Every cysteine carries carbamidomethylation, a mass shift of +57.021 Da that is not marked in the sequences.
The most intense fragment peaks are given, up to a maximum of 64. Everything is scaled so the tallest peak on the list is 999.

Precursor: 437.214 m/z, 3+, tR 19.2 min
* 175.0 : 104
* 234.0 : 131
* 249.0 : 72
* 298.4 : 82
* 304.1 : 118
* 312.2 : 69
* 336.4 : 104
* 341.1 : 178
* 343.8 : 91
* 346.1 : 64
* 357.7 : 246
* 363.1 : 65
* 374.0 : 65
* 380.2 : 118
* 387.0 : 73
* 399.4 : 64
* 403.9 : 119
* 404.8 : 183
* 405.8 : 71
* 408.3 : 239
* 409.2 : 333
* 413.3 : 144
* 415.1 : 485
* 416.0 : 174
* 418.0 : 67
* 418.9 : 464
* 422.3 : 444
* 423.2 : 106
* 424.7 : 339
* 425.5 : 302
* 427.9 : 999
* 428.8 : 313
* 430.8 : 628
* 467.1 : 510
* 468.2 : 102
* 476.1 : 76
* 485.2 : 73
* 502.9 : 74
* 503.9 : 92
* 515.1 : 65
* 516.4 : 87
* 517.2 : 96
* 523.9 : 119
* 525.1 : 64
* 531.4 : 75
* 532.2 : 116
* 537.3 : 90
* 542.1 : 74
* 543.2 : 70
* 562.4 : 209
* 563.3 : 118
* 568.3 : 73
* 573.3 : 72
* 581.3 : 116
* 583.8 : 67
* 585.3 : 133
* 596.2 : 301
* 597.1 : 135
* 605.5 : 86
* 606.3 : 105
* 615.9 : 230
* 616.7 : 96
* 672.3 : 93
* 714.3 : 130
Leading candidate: KIVDEEEYER (99%)
Modifications: none | Chemical formula: C56H88N14O22 | Calculated monoisotopic mass: 1308.6198 Da | Observed mass: 1308.620 Da | Order not fixed by the main ion series: K1-V3
Fragment annotation: y1 175.0 | y2 304.1 | y3 467.1 | y3++ 234.0 | y4 596.2 | y5++ 363.1 | y6++ 427.9 | y7++ 485.2 | b3 341.1 | b5 585.3 | b6 714.3 | b6++ 357.7 | b7++ 422.3 | b8++ 503.9 | y7-H2O++ 476.1 | b7-H2O++ 413.3 | y3 iso1 468.2 | y4 iso1 597.1

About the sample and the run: Conditions of this sample: run type: standard; material: synthetic tryptic peptide pool. Data were collected with CID fragmentation on Orbitrap Fusion ETD. The fragment scans are low resolution (about ±0.5 m/z). Sample: chemically synthesised peptides.